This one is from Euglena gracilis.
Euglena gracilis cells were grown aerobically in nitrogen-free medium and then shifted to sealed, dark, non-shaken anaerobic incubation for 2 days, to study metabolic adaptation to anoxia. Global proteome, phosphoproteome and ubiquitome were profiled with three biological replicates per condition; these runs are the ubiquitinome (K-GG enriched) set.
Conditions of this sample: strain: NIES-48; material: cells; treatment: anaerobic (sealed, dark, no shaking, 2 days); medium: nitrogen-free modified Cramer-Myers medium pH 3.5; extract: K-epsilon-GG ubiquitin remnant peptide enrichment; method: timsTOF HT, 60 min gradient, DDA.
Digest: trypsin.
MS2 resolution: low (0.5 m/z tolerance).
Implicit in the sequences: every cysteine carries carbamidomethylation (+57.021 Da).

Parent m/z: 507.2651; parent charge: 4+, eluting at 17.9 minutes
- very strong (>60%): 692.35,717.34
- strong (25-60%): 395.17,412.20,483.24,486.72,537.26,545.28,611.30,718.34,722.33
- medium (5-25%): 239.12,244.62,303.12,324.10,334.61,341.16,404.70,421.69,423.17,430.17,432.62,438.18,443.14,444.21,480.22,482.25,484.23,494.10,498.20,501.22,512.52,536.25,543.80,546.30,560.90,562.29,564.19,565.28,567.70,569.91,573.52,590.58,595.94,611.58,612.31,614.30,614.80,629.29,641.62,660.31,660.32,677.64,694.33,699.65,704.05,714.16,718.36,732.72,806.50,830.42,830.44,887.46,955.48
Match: HAVEADVHIVGVSTQAAGHK
Estimated confidence: 99%
Monoisotopic mass: 2025.0392 Da
Precursor error: -3.9 ppm
Share of listed intensity explained: 20%
Bond coverage: 8 of 19
Protein: methylmalonyl-CoA mutase (MCM, B7XBM0)
Residues: 638-657
Stretches of unproven order: H1-V7, H8-I9, G11-V12, S13-T14, G18-K20
Fragment ions: y(3) at 341.16 | y(4)-17 at 395.17 | y(4) at 412.20 | y(5) at 483.24 | y(5) 13C at 484.23 | b(9)^2 at 486.72 | b(10)^2 at 536.25 | y(6) at 611.30 | b(12)^2 at 614.30 | b(7) at 722.33 | y(10) at 955.48